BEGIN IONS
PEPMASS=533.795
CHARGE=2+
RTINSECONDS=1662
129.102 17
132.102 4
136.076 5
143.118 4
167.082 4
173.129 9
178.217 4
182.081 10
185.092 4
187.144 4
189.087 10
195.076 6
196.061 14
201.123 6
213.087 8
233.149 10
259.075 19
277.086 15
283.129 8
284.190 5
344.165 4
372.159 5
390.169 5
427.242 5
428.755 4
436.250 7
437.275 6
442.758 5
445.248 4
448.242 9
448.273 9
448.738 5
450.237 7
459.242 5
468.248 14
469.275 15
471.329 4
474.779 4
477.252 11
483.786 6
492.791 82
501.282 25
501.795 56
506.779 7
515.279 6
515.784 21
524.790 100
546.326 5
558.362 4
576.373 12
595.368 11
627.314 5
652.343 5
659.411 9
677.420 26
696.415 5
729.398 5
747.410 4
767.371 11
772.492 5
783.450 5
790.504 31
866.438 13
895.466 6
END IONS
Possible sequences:
1. EM[+15.9949]LTKKSTL (almost certain, 99%)
Modifications: oxidation on M2 | Formula: C45H83N11O16S | Monoisotopic mass: 1065.5740 Da | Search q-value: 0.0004 | Source protein: Splicing factor 3A subunit 3 (SF3A3, Q12874) | Protein positions: 25-33 | Taxon: Homo sapiens | Observed mass: 1065.575 Da | Residues the ladder does not order: none
Matched peaks: [(132.102, "y(1)"), (233.149, "y(2)"), (448.273, "y(4)"), (576.373, "y(5)"), (677.420, "y(6)"), (790.504, "y(7)"), (469.275, "y(8)^2+"), (277.086, "b(2)"), (390.169, "b(3)"), (747.410, "b(6)"), (468.248, "b(8)^2+"), (558.362, "y(5)-H2O"), (659.411, "y(6)-H2O"), (772.492, "y(7)-H2O"), (437.275, "y(8)-CH4SO^2+"), (213.087, "b(2)-CH4SO"), (259.075, "b(2)-H2O"), (372.159, "b(3)-H2O"), (729.398, "b(6)-H2O"), (459.242, "b(8)-H2O^2+"), (501.795, "precursor-CH4SO^2+"), (524.790, "precursor-H2O^2+"), (471.329, "int(LTKK)")]

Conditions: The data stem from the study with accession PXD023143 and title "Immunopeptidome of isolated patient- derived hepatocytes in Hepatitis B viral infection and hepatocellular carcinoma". This sample is of Homo sapiens origin. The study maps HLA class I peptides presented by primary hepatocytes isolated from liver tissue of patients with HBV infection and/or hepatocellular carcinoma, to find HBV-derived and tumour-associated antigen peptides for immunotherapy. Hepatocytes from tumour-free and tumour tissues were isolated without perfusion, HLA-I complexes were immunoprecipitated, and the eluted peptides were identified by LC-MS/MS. The sample: extract: HLA-I bound peptides (immunoprecipitation). Digestion enzyme: none used. Instrument: Orbitrap Fusion Lumos (fragmentation by HCD).